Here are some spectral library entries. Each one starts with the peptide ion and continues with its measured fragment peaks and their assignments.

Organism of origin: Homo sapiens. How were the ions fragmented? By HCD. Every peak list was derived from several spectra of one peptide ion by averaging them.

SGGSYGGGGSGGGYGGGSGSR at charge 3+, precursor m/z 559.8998
127.050 ... 2 b2-H2O
129.102 ... 7
136.076 ... 100 imm Y
145.061 ... 11 b2
158.092 ... 2 y1-NH3
172.071 ... 2 internal GGG
175.119 ... 9 y1
184.071 ... 4 b3-H2O
193.097 ... 10 internal YG-CO
202.082 ... 8 b3
221.092 ... 3 internal YG
223.109 ... 5 y5-H2O(2+)
241.093 ... 3
251.622 ... 4 y6-H2O(2+)
253.092 ... 1
259.103 ... 3 internal GGGS
262.151 ... 2 y2
271.103 ... 6 b4-H2O
280.133 ... 2 y7-H2O(2+)
289.114 ... 2 b4
298.115 ... 3
316.124 ... 2
319.172 ... 9 y3
320.124 ... 2
355.136 ... 3
375.143 ... 2
406.206 ... 8 y4
412.160 ... 2
416.157 ... 2
434.167 ... 3 b5-H2O
463.227 ... 17 y5
469.181 ... 2
520.248 ... 29 y6
548.213 ... 3 b7-H2O
577.268 ... 92 y7
740.333 ... 7 y8
797.352 ... 4 y9
854.377 ... 5 y10
911.393 ... 6 y11
920.348 ... 6 b13-H2O
938.355 ... 2 b13
Assignment confidence: 0.99

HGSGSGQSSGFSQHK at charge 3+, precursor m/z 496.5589
110.072 ... 100 imm H
112.076 ... 17
120.081 ... 37 imm F
129.055 ... 15
129.065 ... 13
129.102 ... 26 y1-H2O
130.086 ... 26 y1-NH3
136.076 ... 44
145.061 ... 13 internal GS
147.076 ... 11
147.112 ... 17 y1
157.061 ... 8
175.121 ... 38
186.087 ... 10 internal GQ
192.102 ... 17
195.088 ... 30 b2
203.103 ... 11
233.095 ... 13 b6-H2O(2+)
237.123 ... 8
265.117 ... 11
266.161 ... 16 y2-H2O
284.172 ... 29 y2
288.202 ... 9
396.192 ... 8
408.163 ... 24 b5-H2O
426.172 ... 24 b5
465.183 ... 17 b6-H2O
473.742 ... 27
483.193 ... 30 b6
499.260 ... 19 y4
500.221 ... 36 internal FSQH
611.256 ... 21 b7
646.326 ... 12 y5
703.354 ... 24 y6
726.347 ... 23
790.386 ... 27 y7
877.409 ... 24 y8
Assignment confidence: 0.99